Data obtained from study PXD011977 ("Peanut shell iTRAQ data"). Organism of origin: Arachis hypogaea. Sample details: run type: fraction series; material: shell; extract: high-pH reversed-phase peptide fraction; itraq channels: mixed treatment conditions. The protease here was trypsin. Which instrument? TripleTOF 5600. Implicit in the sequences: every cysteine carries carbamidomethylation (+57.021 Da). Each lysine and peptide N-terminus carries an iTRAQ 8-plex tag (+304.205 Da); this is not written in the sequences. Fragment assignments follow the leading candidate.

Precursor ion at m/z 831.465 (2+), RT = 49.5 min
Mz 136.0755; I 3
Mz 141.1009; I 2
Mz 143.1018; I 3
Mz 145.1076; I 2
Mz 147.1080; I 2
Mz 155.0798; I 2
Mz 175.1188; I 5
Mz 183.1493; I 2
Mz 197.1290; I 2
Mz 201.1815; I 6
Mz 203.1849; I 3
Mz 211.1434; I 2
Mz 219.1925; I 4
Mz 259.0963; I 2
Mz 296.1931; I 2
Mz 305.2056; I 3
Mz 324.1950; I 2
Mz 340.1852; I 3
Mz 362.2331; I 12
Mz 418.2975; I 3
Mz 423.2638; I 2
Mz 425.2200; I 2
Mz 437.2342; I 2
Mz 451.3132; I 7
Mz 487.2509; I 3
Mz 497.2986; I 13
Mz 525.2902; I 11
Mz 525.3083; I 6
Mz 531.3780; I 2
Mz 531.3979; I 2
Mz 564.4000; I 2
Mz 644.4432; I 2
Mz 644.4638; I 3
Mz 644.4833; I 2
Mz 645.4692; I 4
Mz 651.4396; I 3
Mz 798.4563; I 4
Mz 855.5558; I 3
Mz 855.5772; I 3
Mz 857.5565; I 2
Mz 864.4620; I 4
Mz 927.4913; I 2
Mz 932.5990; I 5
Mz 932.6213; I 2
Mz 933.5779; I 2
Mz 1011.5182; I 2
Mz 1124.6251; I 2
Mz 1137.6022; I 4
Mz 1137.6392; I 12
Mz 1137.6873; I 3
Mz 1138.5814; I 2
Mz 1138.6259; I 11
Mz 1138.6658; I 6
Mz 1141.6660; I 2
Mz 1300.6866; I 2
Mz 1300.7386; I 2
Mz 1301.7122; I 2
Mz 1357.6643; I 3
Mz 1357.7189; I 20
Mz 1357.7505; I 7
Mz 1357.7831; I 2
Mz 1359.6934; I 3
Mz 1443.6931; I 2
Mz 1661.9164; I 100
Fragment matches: Imm-Y 136.0755, y1 175.1188, internal PIE 340.1852, b1 362.2331, y3 425.2200, internal PIEF 487.2509, a2 497.2986, b2 525.2902, y6 798.4563, b5 864.4620, y7 927.4913, b7 1124.6251, y9 1137.6392, y10 1300.6866, precursor 1661.9164
Hits:
1) GYPIEFLISYR (prob. 99%)
Mods: only the fixed ones | Monoisotopic mass: 1660.9131 Da | Matched intensity: 52% | Bond coverage: 7 of 10 | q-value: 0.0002 | Protein's organism: Arachis hypogaea